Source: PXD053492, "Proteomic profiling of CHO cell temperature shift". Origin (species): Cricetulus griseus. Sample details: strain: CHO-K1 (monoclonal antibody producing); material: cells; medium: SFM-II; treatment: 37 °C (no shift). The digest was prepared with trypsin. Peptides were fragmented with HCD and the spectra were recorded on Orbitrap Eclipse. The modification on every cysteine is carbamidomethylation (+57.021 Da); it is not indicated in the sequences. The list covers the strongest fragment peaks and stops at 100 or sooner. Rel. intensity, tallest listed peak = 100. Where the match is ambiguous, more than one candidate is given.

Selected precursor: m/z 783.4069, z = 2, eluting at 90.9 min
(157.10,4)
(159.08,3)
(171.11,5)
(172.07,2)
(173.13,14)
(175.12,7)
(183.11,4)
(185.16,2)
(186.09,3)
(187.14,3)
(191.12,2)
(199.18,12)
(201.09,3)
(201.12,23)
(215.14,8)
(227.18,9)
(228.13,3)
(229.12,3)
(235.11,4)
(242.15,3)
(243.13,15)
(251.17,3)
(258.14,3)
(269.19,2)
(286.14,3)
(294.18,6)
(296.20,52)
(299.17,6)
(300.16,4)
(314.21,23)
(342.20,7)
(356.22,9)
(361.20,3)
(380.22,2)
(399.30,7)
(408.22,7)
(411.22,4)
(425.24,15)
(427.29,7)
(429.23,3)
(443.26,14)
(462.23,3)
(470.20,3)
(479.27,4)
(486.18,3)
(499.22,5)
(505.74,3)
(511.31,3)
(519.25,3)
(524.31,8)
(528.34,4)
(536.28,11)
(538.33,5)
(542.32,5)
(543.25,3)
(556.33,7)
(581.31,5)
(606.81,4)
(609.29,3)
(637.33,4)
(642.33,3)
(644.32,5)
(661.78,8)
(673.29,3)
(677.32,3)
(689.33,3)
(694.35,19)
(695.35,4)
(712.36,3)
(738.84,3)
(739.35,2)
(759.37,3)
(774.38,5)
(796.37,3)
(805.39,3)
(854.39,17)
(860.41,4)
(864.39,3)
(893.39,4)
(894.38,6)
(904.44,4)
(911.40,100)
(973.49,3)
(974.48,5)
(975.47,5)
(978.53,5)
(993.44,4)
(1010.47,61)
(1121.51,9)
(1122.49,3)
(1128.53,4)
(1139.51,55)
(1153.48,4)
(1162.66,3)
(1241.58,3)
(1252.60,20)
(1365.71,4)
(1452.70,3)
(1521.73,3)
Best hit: LSLLEVGCGTGANFK (probable, 90%)
PTMs: only the fixed ones
Molecular formula: C68H112N18O22S
Theoretical neutral mass: 1564.7919 Da
Mass error: +4.7 ppm
Intensity explained: 71%
Bond coverage: 13 of 14
Protein match: Methyltransferase-like protein 7A (Tmt1a, G3IFM4)
Position in protein: 72-86
Neutral mass: 1564.799 Da
Identified fragments: y_9 = 911.40; y_10 = 1010.47; y_11 = 1139.51; b_3-H2O = 296.20; b_2 = 201.12; b_3 = 314.21; y_12 = 1252.60; y_7 = 694.35; y_8 = 854.39; int(LE) = 243.13; a_2 = 173.13; int(LL-CO) = 199.18; y_5 = 536.28; int(LL) = 227.18; y_11-H2O = 1121.51; int(LLE) = 356.22; int(LE-CO) = 215.14; y_3 = 408.22; b_4 = 427.29; a_4 = 399.30; b_5 = 556.33; int(LEV) = 342.20; y_9-NH3 = 894.38; y_2 = 294.18; b_5-H2O = 538.33; y_4 = 479.27; a_5 = 528.34; y_9-H2O = 893.39; int(VG) = 157.10; b_2-H2O = 183.11; y_10-NH3 = 993.44; y_6 = 637.33; int(GT) = 159.08; y_11-NH3 = 1122.49; y_7-NH3 = 677.32; y_10^2 = 505.74; y_14 = 1452.70; y_5-NH3 = 519.25; int(EV) = 229.12; y_4-NH3 = 462.23; int(AN) = 186.09; int(EVG) = 286.14